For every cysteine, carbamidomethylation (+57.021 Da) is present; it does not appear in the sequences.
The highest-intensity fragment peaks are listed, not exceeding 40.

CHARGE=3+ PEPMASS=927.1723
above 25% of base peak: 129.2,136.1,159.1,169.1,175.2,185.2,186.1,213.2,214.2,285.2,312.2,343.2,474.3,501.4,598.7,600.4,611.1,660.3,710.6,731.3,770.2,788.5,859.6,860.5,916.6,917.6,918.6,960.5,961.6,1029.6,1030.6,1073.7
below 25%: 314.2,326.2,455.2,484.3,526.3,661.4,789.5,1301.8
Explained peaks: 175.2 is y1, 285.2 is a3, 455.2 is b5, 484.3 is y4-NH3, 501.4 is y4, 526.3 is b6, 600.4 is y5, 710.6 is b8, 731.3 is y6, 770.2 is b16^2, 859.6 is y7, 916.6 is y8, 1029.6 is y9, 1030.6 is y9 13C
Assignment: LKAAAAALGDDPDTVEVLIGQMVNLVR
How sure: 90%
Other possibilities: -
Elemental formula: C121H207N33O39S | Intensity explained: 38% | Protein: Arginine--tRNA ligase (argS, Q9X5M0) | Position in protein: 342-368 | Residues whose order the peaks leave open: L1-A5, A7-L8, G9-E16, V17-L18, N24-V26

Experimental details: This sample is of Mycolicibacterium smegmatis origin. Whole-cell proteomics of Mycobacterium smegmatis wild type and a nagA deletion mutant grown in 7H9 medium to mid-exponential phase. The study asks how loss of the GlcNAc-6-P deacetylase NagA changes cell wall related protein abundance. Sample details: material: whole cells; medium: Middlebrook 7H9; time: mid-exponential phase (OD600 0.8); genotype: wild type. Digestion protease: trypsin. The experiment used Orbitrap Fusion as its mass spectrometer. Fragment tolerance: 0.5 m/z.